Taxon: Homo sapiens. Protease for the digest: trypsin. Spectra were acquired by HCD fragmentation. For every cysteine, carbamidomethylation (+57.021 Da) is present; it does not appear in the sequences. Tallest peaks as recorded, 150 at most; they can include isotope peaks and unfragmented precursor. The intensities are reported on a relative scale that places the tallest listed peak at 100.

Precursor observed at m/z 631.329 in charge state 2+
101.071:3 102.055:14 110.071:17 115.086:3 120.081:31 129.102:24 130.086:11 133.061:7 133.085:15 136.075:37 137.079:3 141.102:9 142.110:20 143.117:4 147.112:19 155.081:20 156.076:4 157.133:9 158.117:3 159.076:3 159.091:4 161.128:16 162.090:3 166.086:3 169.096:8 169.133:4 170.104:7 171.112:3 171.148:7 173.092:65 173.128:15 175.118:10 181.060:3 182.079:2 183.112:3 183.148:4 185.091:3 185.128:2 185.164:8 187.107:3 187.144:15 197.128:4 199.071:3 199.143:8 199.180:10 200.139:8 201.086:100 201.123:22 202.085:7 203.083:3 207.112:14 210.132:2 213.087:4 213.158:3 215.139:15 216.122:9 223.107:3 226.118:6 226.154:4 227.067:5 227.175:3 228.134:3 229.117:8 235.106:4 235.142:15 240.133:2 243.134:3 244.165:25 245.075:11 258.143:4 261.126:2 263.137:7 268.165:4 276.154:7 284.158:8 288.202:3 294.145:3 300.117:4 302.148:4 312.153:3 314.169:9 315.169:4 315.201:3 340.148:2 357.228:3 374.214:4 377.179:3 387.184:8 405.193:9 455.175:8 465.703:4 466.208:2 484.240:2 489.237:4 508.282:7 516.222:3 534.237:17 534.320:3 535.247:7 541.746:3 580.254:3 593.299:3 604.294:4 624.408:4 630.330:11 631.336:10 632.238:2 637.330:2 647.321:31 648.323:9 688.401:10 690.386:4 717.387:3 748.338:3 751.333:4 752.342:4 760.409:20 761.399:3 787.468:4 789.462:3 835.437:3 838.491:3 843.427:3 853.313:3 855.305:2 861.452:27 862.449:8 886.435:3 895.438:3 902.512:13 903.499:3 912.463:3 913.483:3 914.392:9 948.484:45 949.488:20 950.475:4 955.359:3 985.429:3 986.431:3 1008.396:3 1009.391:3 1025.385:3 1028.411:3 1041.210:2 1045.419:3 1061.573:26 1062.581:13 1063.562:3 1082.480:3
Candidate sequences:
1) AQ(+0.98)LSTILEEEK (confidence 99%)
Modified residues: deamidation on Q2
Backbone bonds with an ion: 9 of 10
From protein: Focal adhesion kinase 1 (PTK2, Q05397)
Neutral mass: 1260.643 Da
Fragment ions: imm. E (102.055), y1-H2O (129.102), y1-NH3 (130.086), y1 (147.112), a2 (173.092), b2 (201.086), y2-H2O (258.143), y2 (276.154), b3 (314.169), y3-H2O (387.184), y3 (405.193), b5-H2O (484.240), y4 (534.237), y5 (647.321), y5 M+1 (648.323), y6 (760.409), y7 (861.452), y7 M+1 (862.449), y8 (948.484), y8 M+1 (949.488), y9 (1061.573), y9 M+1 (1062.581)